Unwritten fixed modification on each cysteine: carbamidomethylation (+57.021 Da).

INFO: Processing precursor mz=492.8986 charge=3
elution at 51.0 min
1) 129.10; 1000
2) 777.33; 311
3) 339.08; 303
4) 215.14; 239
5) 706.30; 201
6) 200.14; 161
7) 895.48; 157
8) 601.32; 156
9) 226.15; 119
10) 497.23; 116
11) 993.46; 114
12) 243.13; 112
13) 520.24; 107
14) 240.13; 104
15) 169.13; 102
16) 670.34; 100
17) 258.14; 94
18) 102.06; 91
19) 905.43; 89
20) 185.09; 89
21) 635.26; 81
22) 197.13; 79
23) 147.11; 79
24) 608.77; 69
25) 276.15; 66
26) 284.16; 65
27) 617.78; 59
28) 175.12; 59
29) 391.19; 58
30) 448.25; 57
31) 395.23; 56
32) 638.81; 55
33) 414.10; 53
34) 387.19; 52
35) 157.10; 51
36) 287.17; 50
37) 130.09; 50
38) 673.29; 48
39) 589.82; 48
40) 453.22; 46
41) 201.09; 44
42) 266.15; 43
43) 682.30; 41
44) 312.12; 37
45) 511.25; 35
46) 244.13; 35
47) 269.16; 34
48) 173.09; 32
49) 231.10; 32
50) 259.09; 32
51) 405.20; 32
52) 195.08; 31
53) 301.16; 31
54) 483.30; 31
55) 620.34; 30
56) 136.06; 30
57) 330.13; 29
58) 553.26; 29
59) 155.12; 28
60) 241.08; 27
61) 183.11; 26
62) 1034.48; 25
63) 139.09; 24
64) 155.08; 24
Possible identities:
1. LEEAEKAADESER, 99%
PTMs: none
Precursor error: -0.0 ppm
Observed mass: 1475.674 Da
Fragment annotation: 175.12 = y1; 391.19 = y3; 520.24 = y4; 635.26 = y5; 706.30 = y6; 777.33 = y7; 905.43 = y8; 453.22 = y8++; 1034.48 = y9; 553.26 = y10++; 617.78 = y11++; 682.30 = y12++; 243.13 = b2; 608.77 = y11-H2O++; 673.29 = y12-H2O++; 215.14 = a2; 312.12 = internal EEA-H2O; 330.13 = internal EEA; 102.06 = E immonium

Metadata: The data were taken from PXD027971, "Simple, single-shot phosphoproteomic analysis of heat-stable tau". Organisms in this study: Macaca mulatta and Rattus norvegicus. Conditions of this sample: material: dorsolateral prefrontal cortex; time: 19.5 years of age; age group: aged, low tau phosphorylation; extract: heat-stable fraction, TiO2 phosphopeptide enrichment. enzyme=trypsin. Spectrometer: Q Exactive.